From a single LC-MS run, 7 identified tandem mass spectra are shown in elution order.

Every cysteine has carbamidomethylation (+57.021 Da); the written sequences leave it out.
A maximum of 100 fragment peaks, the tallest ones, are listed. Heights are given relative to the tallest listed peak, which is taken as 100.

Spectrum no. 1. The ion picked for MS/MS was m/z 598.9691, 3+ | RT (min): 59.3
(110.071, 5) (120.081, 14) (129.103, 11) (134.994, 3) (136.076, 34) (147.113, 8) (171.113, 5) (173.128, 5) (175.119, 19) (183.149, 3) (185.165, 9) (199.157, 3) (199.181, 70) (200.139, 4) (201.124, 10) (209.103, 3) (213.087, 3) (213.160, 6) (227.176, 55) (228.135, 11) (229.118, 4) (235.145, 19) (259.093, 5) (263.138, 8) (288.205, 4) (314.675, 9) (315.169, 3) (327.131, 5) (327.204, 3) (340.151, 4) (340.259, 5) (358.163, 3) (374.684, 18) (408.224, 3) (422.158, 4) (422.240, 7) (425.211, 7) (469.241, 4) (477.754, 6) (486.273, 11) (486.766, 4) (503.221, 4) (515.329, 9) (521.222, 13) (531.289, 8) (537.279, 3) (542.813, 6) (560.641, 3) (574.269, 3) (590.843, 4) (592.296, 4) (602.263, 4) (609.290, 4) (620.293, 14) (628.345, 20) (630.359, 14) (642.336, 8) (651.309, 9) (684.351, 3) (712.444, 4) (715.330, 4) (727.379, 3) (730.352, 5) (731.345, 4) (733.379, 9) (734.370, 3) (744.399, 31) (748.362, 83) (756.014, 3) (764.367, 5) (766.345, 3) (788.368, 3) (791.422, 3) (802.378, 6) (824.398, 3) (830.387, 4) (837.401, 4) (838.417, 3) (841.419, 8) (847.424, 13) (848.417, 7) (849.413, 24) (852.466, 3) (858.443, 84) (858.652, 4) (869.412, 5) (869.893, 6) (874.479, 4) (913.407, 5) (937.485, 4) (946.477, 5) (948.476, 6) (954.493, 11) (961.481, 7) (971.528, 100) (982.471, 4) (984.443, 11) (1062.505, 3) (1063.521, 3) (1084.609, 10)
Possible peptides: {"VYEEVLNVTPNDGFAK": "99%"}
Molecular formula: C81H123N19O27
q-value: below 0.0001
Protein match: Aspartyl/asparaginyl beta-hydroxylase (Asph, Q8BSY0)
Residues: 459-474
Species: Mus musculus
Measured neutral mass: 1793.885 Da
Annotation:
147.113,y1
422.240,y4
651.309,y6
748.362,y7
374.684,y7(2+)
849.413,y8
425.211,y8(2+)
948.476,y9
1062.505,y10
848.417,y15(2+)
263.138,b2
521.222,b4
620.293,b5
733.379,b6
847.424,b7
946.477,b8
129.103,y1-H2O
200.139,y2-H2O
201.124,y2-NH3
730.352,y7-H2O
731.345,y7-NH3
503.221,b4-H2O
830.387,b7-NH3
235.145,a2
592.296,a5
315.169,internal NVT
327.131,internal PND
327.204,internal VLN
340.151,internal EEV-H2O
358.163,internal EEV
422.158,internal YEE
120.081,immonium F
136.076,immonium Y

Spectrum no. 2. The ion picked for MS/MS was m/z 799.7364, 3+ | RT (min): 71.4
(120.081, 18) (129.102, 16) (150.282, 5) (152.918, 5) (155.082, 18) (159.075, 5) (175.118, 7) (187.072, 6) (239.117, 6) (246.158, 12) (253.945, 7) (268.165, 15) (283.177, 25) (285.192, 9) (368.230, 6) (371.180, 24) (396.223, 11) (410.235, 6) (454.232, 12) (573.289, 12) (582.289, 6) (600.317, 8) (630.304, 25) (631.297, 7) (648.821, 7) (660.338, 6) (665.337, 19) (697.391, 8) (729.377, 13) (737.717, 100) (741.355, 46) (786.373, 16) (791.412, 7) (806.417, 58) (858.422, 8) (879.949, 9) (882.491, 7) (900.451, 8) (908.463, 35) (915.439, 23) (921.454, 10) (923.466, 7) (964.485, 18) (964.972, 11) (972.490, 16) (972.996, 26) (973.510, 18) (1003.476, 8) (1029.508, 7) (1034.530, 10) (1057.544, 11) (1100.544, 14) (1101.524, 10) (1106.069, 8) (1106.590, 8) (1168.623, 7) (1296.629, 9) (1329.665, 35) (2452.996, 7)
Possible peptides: {"GEPGLQGFPGKPGFLGEVGPPGM[+15.9949]R": "90%"}
Molecular formula: C108H165N29O31S
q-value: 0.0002
Protein match: Collagen alpha-1(VIII) chain (Col8a1, Q00780)
Residues: 430-453
Species: Mus musculus
Measured neutral mass: 2396.187 Da
Annotation:
175.118,y1
573.289,y5
630.304,y6
729.377,y7
858.422,y8
915.439,y9
1329.665,y13
665.337,y13(2+)
806.417,y16(2+)
879.949,y17(2+)
908.463,y18(2+)
972.490,y19(2+)
1057.544,y21(2+)
1106.069,y22(2+)
737.717,y22(3+)
187.072,b2
454.232,b5
582.289,b6
786.373,b8
1029.508,b22-H2O(2+)
159.075,a2
268.165,internal PGL
283.177,internal PGK
396.223,internal PGLQ
600.317,internal PGLQGF
120.081,immonium F
972.996,y19(2+) iso1

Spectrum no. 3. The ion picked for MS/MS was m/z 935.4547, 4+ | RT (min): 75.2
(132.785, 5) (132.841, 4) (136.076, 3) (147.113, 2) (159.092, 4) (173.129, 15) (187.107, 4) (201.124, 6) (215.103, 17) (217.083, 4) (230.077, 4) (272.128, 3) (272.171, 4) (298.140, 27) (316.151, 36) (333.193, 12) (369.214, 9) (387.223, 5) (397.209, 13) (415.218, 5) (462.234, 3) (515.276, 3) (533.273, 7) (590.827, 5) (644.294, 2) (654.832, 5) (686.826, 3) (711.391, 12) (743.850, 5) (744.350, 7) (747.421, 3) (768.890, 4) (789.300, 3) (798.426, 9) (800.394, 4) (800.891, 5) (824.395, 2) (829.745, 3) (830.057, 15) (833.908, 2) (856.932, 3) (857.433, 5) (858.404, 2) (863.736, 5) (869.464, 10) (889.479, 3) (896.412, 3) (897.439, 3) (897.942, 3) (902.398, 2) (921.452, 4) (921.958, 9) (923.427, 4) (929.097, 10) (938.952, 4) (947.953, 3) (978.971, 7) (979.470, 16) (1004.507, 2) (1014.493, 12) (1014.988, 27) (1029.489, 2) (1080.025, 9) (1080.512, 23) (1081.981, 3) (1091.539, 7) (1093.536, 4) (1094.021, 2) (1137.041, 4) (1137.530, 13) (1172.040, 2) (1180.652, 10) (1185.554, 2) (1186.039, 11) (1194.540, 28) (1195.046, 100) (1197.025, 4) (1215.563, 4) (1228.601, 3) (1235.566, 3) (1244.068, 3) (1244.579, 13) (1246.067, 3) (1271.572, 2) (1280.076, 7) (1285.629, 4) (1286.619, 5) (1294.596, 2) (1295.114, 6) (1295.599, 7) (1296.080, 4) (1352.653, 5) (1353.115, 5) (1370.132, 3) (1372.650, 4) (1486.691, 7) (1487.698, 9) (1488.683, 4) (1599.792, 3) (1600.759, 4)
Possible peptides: {"TDRLEHLESQVLDEQTYQEDEPTIASPVGWPR": "90%"}
Molecular formula: C162H248N44O58
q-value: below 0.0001
Protein match: Transcription factor ETV6 (Etv6, P97360)
Residues: 427-458
Species: Mus musculus
Measured neutral mass: 3737.790 Da
Annotation:
272.171,y2
515.276,y4
711.391,y6
798.426,y7
869.464,y8
1180.652,y11
590.827,y11(2+)
217.083,b2
654.832,b11(2+)
768.890,b13(2+)
897.439,b15(2+)
947.953,b16(2+)
1029.489,b17(2+)
1093.536,b18(2+)
1215.563,b20(2+)
1280.076,b21(2+)
824.395,b14-H2O(2+)
938.952,b16-H2O(2+)
1271.572,b21-NH3(2+)
1370.132,b23-H2O(2+)
136.076,immonium Y
159.092,immonium W
897.942,b15(2+) iso1

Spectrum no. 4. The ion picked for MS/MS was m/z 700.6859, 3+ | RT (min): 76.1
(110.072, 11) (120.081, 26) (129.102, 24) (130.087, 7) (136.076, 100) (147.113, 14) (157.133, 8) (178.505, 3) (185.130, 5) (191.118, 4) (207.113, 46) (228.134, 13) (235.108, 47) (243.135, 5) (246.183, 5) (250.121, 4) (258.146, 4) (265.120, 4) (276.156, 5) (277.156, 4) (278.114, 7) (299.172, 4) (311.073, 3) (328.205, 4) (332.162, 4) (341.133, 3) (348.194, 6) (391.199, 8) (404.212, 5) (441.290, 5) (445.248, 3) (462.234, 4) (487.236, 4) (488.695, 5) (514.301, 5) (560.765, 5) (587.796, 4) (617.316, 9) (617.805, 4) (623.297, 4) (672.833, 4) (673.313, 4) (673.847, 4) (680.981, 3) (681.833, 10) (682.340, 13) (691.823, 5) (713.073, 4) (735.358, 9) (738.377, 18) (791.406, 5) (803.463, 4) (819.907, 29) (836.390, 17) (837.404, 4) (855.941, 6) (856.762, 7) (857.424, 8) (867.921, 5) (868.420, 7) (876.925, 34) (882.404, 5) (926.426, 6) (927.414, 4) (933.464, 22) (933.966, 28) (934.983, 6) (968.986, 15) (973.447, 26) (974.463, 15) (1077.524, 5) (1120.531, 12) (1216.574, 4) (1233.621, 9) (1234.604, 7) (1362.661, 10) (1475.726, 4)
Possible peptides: {"YALNYLELFHTTTEQEK": "99%"}
Molecular formula: C96H142N22O31
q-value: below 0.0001
Protein match: E1A-binding protein p400 (Ep400, Q8CHI8)
Residues: 2081-2097
Species: Mus musculus
Measured neutral mass: 2099.036 Da
Annotation:
147.113,y1
276.156,y2
404.212,y3
735.358,y6
836.390,y7
973.447,y8
487.236,y8(2+)
1120.531,y9
560.765,y9(2+)
1233.621,y10
617.316,y10(2+)
1362.661,y11
681.833,y11(2+)
1475.726,y12
819.907,y13(2+)
876.925,y14(2+)
933.464,y15(2+)
968.986,y16(2+)
235.108,b2
348.194,b3
462.234,b4
738.377,b6
129.102,y1-H2O
130.087,y1-NH3
258.146,y2-H2O
1216.574,y10-NH3
672.833,y11-H2O(2+)
673.313,y11-NH3(2+)
867.921,y14-H2O(2+)
868.420,y14-NH3(2+)
207.113,a2
157.133,internal AL-CO
185.130,internal AL
228.134,internal LN
243.135,internal LE
250.121,internal NY-CO
277.156,internal YL
278.114,internal NY
299.172,internal ALN
391.199,internal LNY
110.072,immonium H
120.081,immonium F
136.076,immonium Y
682.340,y11(2+) iso1
933.966,y15(2+) iso1

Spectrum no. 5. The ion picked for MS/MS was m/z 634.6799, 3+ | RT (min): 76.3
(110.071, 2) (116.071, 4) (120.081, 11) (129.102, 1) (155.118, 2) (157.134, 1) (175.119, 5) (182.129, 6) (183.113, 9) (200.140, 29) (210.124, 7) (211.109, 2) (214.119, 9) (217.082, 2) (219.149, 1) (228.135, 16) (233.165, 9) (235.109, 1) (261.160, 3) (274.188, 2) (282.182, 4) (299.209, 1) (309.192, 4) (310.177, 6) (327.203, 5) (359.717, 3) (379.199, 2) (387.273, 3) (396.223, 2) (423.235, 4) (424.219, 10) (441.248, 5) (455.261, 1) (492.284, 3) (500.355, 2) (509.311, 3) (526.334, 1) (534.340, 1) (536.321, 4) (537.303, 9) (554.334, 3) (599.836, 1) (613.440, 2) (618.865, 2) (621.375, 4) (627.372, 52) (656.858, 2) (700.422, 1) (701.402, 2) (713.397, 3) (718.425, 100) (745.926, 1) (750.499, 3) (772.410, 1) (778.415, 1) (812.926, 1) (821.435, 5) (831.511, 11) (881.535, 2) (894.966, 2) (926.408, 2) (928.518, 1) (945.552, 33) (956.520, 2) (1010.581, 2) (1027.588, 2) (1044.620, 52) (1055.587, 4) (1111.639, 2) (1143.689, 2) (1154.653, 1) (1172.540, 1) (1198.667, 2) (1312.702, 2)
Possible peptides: {"IFSELNSTEMHLIIVR": "90%"}
Molecular formula: C85H140N22O25S
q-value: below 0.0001
Protein match: Coiled-coil and C2 domain-containing protein 1B (Cc2d1b, Q8BRN9)
Residues: 682-697
Species: Mus musculus
Measured neutral mass: 1901.018 Da
Annotation:
175.119,y1
274.188,y2
387.273,y3
500.355,y4
613.440,y5
750.499,y6
881.535,y7
1010.581,y8
1111.639,y9
1198.667,y10
599.836,y10(2+)
1312.702,y11
656.858,y11(2+)
713.397,y12(2+)
821.435,y14(2+)
894.966,y15(2+)
261.160,b2
812.926,y14-NH3(2+)
233.165,a2
110.071,immonium H
120.081,immonium F

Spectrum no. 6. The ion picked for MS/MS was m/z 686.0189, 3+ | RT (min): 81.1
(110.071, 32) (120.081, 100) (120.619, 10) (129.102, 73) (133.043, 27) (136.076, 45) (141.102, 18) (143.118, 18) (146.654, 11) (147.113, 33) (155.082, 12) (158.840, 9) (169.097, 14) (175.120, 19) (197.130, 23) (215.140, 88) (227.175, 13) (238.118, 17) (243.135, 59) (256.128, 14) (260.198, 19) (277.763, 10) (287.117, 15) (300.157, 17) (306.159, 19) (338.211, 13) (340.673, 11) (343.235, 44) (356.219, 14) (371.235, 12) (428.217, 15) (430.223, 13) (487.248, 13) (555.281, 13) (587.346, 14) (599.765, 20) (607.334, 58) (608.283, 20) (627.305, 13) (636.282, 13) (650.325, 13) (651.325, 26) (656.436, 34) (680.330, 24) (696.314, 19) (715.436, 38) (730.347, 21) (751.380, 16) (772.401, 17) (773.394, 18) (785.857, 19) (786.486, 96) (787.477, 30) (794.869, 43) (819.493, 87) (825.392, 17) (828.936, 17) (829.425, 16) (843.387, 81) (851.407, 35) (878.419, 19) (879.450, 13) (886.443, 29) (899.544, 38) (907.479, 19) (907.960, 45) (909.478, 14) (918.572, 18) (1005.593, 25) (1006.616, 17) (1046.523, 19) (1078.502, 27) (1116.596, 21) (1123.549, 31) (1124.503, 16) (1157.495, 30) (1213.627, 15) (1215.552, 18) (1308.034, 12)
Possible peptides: {"KFMMGTFPGCLADQIVLK": "90%"}
Molecular formula: C93H150N22O24S3
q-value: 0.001
Protein match: Small ribosomal subunit protein uS3m (Mrps24, Q9CQV5)
Residues: 94-111
Species: Mus musculus
Measured neutral mass: 2055.035 Da
Annotation:
147.113,y1
260.198,y2
715.436,y6
786.486,y7
899.544,y8
1116.596,y10
607.334,y11(2+)
696.314,b6
843.387,b7
1157.495,b10
129.102,y1-H2O
751.380,y14-NH3(2+)
825.392,b7-H2O
300.157,internal LAD
428.217,internal LADQ
120.081,immonium F
133.043,immonium C(cam)

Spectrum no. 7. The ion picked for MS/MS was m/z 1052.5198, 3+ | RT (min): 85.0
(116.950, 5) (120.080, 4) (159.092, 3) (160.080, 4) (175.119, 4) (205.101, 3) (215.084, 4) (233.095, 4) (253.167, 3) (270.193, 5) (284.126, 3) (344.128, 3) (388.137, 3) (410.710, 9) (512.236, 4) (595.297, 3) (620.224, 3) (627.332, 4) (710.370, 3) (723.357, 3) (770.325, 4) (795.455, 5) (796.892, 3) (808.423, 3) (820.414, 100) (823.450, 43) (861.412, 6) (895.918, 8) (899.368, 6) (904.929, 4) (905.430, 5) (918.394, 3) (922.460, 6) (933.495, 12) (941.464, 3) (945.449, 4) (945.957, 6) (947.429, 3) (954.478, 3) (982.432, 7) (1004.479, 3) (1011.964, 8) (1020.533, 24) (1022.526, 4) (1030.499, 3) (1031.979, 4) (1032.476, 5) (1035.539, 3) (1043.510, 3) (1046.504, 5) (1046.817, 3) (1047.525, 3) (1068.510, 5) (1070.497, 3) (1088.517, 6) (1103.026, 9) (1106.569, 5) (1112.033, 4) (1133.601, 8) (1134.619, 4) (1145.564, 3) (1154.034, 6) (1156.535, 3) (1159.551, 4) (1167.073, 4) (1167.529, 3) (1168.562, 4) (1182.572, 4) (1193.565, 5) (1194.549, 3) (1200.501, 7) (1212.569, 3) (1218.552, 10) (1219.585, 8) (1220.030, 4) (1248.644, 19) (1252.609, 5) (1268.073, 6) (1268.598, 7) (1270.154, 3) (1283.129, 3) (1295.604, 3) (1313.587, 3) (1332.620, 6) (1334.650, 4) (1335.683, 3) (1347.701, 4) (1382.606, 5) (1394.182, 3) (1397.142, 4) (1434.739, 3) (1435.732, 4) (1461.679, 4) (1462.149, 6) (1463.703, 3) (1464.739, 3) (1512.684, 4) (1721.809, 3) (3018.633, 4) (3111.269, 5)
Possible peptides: {"IRPEMPVPGELDEEESVDLSIPGACFLR": "99%"}
Molecular formula: C137H219N35O46S2
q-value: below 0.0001
Protein match: Focadhesin (Focad, A2AKG8)
Residues: 731-758
Species: Mus musculus
Measured neutral mass: 3154.538 Da
Annotation:
175.119,y1
595.297,y4
723.357,y6
820.414,y7
410.710,y7(2+)
933.495,y8
1020.533,y9
1133.601,y10
1248.644,y11
1347.701,y12
1434.739,y13
1167.073,y21(2+)
270.193,b2
627.332,b5
823.450,b7
1106.569,b10
1463.703,b13
796.892,b14(2+)
1721.809,b15
861.412,b15(2+)
904.929,b16(2+)
1011.964,b18(2+)
1068.510,b19(2+)
1112.033,b20(2+)
1168.562,b21(2+)
253.167,b2-NH3
895.918,b16-H2O(2+)
945.449,b17-H2O(2+)
945.957,b17-NH3(2+)
1103.026,b20-H2O(2+)
1159.551,b21-H2O(2+)
795.455,a7
1435.732,a13
1046.504,prec-H2O(3+)
284.126,internal PGE
388.137,internal EEE
512.236,internal PGELD
120.080,immonium F
905.430,b16(2+) iso1

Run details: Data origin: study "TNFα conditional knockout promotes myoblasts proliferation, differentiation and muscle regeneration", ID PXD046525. Taxonomy: Mus musculus. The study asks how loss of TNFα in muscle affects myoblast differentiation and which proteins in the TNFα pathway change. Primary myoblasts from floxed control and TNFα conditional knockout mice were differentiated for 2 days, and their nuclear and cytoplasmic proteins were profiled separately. Nuclear/cytoplasmic protein kit extraction, sonication, acetone precipitation, trypsin digestion, DTT/IAA; nanoLC (EASY-nLC 1200, 25 cm C18, 90 min gradient) on Orbitrap Exploris 480 with FAIMS (-45/-65 V), DDA top-25 HCD. Conditions of this sample: material: primary myoblasts; genotype: floxed control (Tnf flox); time: 2 days differentiation; extract: nuclear protein fraction. Digestion was done with trypsin. Instrument: Orbitrap Exploris 480; fragmentation: HCD.